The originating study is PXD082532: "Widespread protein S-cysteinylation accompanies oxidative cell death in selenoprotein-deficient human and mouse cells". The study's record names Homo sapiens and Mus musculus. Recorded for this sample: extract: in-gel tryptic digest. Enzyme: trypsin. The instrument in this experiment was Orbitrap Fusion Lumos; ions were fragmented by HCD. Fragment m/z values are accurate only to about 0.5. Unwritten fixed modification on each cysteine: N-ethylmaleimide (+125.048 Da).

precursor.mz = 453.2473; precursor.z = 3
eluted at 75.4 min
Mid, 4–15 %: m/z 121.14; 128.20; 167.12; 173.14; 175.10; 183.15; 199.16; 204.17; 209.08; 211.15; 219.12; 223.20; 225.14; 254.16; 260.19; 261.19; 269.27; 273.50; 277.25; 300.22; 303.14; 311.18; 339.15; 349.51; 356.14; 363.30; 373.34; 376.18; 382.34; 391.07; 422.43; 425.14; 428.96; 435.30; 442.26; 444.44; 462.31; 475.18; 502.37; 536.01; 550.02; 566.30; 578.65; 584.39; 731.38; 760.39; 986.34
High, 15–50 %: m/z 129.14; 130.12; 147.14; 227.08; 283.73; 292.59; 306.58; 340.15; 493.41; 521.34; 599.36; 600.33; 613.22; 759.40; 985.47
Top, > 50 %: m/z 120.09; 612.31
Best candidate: [+42.0106]-FREHFPEILK 80%
Measured neutral mass: 1356.720 Da
Assigned peaks: [(120.09, "imm F"), (612.31, "b4"), (599.36, "y5"), (493.41, "b7^2+"), (130.12, "y1-NH3"), (129.14, "y1-H2O"), (613.22, "b4 13C"), (147.14, "y1"), (759.40, "b5"), (600.33, "y5 13C"), (985.47, "b7"), (300.22, "y5^2+"), (502.37, "y4"), (373.34, "y3"), (475.18, "b3"), (260.19, "y2"), (760.39, "b5 13C"), (550.02, "b8^2+"), (442.26, "y7^2+"), (428.96, "b6^2+"), (986.34, "b7 13C")]